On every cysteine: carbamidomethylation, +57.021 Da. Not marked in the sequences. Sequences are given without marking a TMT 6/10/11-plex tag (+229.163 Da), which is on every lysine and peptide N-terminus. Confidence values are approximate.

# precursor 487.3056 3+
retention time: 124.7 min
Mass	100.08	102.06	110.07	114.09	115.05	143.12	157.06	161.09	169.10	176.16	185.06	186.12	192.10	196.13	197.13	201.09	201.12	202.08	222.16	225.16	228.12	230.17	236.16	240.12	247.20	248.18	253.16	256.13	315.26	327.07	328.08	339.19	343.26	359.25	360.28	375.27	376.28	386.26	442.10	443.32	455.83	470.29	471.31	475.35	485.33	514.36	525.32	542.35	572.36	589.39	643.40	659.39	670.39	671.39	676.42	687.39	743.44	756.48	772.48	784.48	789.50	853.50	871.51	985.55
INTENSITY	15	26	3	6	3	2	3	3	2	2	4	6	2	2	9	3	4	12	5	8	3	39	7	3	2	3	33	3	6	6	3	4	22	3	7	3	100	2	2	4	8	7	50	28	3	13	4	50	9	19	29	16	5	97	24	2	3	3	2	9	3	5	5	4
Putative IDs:
* LQAEISNVK (99%)
Modified residues: only the fixed ones | Precursor error: +9.4 ppm | Matched intensity: 76% | Measured neutral mass: 1458.895 Da
Fragment ions: 102.06 = immonium E, 201.09 = internal-AE, 201.12 = internal-IS, 202.08 = internal-SN, 230.17 = whole tag, 315.26 = a1, 343.26 = b1, 359.25 = y1-17, 376.28 = y1, 443.32 = a2, 471.31 = b2, 475.35 = y2, 514.36 = a3, 525.32 = b3-17, 542.35 = b3, 572.36 = y3-17, 589.39 = y3, 643.40 = a4, 659.39 = y4-17, 671.39 = b4, 676.42 = y4, 756.48 = a5, 772.48 = y5-17, 784.48 = b5, 789.50 = y5, 853.50 = b6-18, 871.51 = b6, 985.55 = b7

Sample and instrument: Proteolysis was carried out with trypsin. MS/MS acquired on Q Exactive HF.